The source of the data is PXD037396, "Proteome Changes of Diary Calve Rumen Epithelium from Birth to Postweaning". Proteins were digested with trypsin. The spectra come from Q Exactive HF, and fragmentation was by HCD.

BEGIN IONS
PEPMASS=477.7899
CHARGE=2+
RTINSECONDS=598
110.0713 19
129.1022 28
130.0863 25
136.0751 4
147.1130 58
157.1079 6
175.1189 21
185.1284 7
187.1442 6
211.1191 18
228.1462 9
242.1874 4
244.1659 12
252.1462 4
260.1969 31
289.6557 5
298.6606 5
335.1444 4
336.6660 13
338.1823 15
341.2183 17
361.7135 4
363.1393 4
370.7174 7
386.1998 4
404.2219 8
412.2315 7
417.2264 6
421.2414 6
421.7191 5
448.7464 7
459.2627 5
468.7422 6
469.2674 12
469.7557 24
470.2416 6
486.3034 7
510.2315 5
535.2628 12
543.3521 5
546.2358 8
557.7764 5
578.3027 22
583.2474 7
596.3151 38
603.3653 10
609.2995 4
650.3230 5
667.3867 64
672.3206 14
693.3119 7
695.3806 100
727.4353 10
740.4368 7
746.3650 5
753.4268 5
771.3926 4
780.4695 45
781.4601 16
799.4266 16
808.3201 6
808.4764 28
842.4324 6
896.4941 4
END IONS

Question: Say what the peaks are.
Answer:
- 147.11: y1 +K
- 260.20: y2 +I
- 543.35: y5 +PSV
- 727.44: y7 +PS
- 228.15: b2 +AR
- 412.23: b4 +PS
- 596.32: b6 +PS
- 298.66: b6++
- 695.38: b7 +V
- 808.48: b8 +I
- 129.10: y1-H2O
- 130.09: y1-NH3
- 242.19: y2-H2O
- 211.12: b2-NH3
- 578.30: b6-H2O
- 289.66: b6-H2O++
- 667.39: a7
- 780.47: a8

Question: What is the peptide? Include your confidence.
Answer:
1) ARPSPSVIK: secure, 99%

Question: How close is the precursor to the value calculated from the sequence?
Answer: Using the theoretical m/z of 477.7902, one obtains an error of -0.6 ppm.

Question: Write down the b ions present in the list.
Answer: b2, b4, b6, b7 and b8.

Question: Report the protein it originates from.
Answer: Heterochromatin protein 1-binding protein 3 (HP1BP3, Q08DU9), residues 511 to 519.

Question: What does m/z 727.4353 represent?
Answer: m/z 727.4353 is due to y7, that is, the last 7 residues (PSPSVIK), charge 1+.